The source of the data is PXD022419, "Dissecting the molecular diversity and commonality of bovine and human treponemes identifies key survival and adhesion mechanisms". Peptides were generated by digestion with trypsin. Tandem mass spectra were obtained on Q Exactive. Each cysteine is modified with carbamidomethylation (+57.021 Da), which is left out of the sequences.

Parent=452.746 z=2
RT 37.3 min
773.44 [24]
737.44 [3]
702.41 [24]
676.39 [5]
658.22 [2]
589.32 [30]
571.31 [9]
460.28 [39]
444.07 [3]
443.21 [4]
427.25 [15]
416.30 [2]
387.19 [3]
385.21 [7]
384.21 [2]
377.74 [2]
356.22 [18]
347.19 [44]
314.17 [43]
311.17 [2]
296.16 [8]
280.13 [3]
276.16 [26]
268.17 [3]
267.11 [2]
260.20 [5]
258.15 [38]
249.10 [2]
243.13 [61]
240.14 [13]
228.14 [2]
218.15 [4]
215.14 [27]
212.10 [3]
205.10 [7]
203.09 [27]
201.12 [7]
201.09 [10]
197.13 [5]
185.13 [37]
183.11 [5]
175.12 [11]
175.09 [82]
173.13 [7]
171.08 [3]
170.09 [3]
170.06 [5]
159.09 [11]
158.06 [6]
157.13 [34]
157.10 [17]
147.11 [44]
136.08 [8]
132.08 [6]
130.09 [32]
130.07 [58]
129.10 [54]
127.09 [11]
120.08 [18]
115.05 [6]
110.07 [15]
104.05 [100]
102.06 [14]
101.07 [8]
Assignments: 147.11 (y(1)+) | 276.16 (y(2)+) | 347.19 (y(3)+) | 460.28 (y(4)+) | 589.32 (y(5)+) | 702.41 (y(6)+) | 773.44 (y(7)+) | 203.09 (b(2)+) | 129.10 (y(1)-H2O+) | 130.09 (y(1)-NH3+) | 258.15 (y(2)-H2O+) | 571.31 (y(5)-H2O+) | 175.09 (a(2)+) | 157.13 (int. AI-CO) | 185.13 (int. AI) | 201.09 (int. AE) | 215.14 (int. IE-CO) | 243.13 (int. IE) | 296.16 (int. AIE-H2O) | 314.17 (int. AIE) | 356.22 (int. IEL) | 427.25 (int. AIEL) | 443.21 (int. ELAE) | 102.06 (imm. E) | 104.05 (imm. M)
Likeliest peptide: MAIELAEK
Probability correct: 0.99
Monoisotopic mass: 903.4736 Da; Backbone bonds with an ion: 7 of 7; Measured neutral mass: 903.477 Da; Residues the ladder does not order: none